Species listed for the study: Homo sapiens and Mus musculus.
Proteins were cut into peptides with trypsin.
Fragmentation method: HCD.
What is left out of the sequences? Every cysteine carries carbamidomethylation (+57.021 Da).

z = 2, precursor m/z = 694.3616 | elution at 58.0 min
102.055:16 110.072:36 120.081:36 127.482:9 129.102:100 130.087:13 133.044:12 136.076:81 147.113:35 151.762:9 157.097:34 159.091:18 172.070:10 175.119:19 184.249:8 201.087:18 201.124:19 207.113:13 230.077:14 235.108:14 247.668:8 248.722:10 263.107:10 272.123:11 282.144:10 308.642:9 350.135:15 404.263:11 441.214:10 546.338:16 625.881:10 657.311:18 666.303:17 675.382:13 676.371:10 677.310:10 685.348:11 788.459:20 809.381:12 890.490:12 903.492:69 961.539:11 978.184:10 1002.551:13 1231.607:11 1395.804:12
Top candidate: GVDNVDLEAATRK (confident, 99%)
Chemical formula: C57H98N18O22
Intensity explained: 46%
Cleavages seen: 9 of 12
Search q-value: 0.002
Observed mass: 1386.709 Da
Labelled peaks:
m/z 147.113: y1
m/z 404.263: y3
m/z 546.338: y5
m/z 675.382: y6
m/z 788.459: y7
m/z 903.492: y8
m/z 1002.551: y9
m/z 1231.607: y11
m/z 157.097: b2
m/z 272.123: b3
m/z 130.087: y1-NH3
m/z 129.102: a2
m/z 685.348: precursor-H2O++
m/z 201.087: int. EA
m/z 230.077: int. DN
m/z 102.055: imm. E